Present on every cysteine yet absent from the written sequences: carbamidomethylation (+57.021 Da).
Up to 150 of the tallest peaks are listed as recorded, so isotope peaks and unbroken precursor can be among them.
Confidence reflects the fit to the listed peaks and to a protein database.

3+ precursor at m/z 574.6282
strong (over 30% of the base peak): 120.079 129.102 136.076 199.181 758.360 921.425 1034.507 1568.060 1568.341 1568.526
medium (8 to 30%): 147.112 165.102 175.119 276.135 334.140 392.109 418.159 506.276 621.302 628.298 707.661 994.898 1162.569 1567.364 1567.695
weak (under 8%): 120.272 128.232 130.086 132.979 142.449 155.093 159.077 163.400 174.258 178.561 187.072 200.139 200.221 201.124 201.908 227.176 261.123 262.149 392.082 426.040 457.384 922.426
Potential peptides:
1. LLDAFQLYHDIMSR (confidence 0.99)
Modified residues: none; Chemical formula: C78H120N20O22S; Precursor mass error: +1.2 ppm; Matched intensity: 61%; Cleavages seen: 9 of 13; Organism: Schistosoma mansoni; Observed mass: 1720.863 Da; Order not shown by the fragments: D3-F5, I11-M12
Peak labels: F immonium (120.079); Y immonium (136.076); internal-DA-CO (159.077); y1 (175.119); internal-DA (187.072); a2 (199.181); b2 (227.176); y2 (262.149); internal-FQ (276.135); internal-DAF (334.140); y4 (506.276); y5 (621.302); y6 (758.360); y7 (921.425); y7 isotope (922.426); y8 (1034.507); y9 (1162.569)

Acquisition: The sample is from Schistosoma mansoni. Recorded for this sample: material: esophageal fragment; time: adult, 45 days after mouse infection. Protein digestion was performed with trypsin.